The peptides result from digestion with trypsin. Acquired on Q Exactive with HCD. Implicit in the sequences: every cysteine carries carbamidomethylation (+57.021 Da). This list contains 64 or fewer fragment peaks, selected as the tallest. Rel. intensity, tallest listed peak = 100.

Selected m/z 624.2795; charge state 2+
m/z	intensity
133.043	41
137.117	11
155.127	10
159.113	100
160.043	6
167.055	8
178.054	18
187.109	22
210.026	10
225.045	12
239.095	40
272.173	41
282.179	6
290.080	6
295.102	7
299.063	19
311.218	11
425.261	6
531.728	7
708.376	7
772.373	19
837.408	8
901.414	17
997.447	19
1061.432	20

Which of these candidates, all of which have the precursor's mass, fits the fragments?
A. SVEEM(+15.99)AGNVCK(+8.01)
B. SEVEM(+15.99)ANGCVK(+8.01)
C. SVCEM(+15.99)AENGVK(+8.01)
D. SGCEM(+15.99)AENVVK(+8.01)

Best fit: C

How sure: 0.99
Ion assignments: 133.043 (immonium C(cam)), 137.117 (y1-H2O), 155.127 (y1), 159.113 (a2), 187.109 (b2), 290.080 (internal-CE), 311.218 (y3), 425.261 (y4), 708.376 (y7-CH4SO), 772.373 (y7), 901.414 (y8), 997.447 (y9-CH4SO), 1061.432 (y9)